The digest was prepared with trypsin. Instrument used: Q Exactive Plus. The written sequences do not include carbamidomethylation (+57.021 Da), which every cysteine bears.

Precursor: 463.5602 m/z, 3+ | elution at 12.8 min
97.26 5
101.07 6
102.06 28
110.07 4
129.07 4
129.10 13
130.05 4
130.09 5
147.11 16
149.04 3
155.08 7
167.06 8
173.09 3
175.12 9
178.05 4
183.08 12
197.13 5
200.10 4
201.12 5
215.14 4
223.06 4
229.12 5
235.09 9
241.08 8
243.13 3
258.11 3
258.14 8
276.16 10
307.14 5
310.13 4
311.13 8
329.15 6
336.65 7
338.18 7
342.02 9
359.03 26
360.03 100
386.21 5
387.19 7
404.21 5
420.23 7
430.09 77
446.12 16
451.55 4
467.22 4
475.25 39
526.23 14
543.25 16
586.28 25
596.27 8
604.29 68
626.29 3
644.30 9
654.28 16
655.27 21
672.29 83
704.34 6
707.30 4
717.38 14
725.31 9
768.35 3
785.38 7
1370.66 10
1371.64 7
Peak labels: 147.11 is y1 +K; 276.16 is y2 +E; 404.21 is y3 +Q; 475.25 is y4 +A; 604.29 is y5 +E; 717.38 is y6 +I; 543.25 is b4; 672.29 is b5 +E; 336.65 is b5²⁺; 785.38 is b6 +I; 129.10 is y1-H2O; 130.09 is y1-NH3; 258.14 is y2-H2O; 386.21 is y3-H2O; 387.19 is y3-NH3; 586.28 is y5-H2O; 526.23 is b4-NH3; 654.28 is b5-H2O; 655.27 is b5-NH3; 768.35 is b6-NH3; 101.07 is a1; 644.30 is a5; 200.10 is AQ internal; 215.14 is EI-CO internal; 243.13 is EI internal; 258.11 is QE internal; 311.13 is EAQ-H2O internal; 329.15 is EAQ internal; 102.06 is imm(E)
Leading candidate: QREEEIEAQEK - 0.98
Modified residues: none; Calculated mass: 1387.6579 Da; Precursor mass error: +0.6 ppm; Bond coverage: 7 of 10; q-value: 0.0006